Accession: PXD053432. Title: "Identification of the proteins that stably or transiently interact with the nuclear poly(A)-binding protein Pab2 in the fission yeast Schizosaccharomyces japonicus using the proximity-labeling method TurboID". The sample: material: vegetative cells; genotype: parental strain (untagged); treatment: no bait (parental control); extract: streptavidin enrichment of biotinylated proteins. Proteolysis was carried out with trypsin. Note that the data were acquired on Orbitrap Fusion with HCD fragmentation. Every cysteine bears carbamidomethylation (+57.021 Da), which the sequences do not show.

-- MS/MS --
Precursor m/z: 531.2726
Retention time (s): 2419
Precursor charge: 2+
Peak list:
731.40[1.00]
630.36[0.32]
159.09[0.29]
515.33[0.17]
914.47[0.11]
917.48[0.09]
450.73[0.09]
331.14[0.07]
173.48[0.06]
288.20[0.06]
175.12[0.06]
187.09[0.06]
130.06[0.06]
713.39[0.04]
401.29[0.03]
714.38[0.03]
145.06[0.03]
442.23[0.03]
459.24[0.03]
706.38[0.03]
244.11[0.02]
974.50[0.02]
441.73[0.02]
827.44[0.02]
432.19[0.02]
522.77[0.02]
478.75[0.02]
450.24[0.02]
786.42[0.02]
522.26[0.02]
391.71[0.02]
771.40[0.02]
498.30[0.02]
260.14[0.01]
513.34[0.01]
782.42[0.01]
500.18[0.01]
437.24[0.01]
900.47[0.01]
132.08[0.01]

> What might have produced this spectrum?
  SGWTDNLIR [confident]

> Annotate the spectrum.
b2 = 145.06 | imm W = 159.09 | y1 = 175.12 | int GW = 244.11 | y2 = 288.20 | b3 = 331.14 | y3 = 401.29 | b4 = 432.19 | y7-H2O^2 = 450.24 | y7-NH3^2 = 450.73 | y7^2 = 459.24 | y8-H2O^2 = 478.75 | y4-NH3 = 498.30 | y4 = 515.33 | precursor-H2O^2 = 522.26 | precursor-H2O^2 iso1 = 522.77 | y5 = 630.36 | y6-H2O = 713.39 | y6 = 731.40 | y7 = 917.48 | y8 = 974.50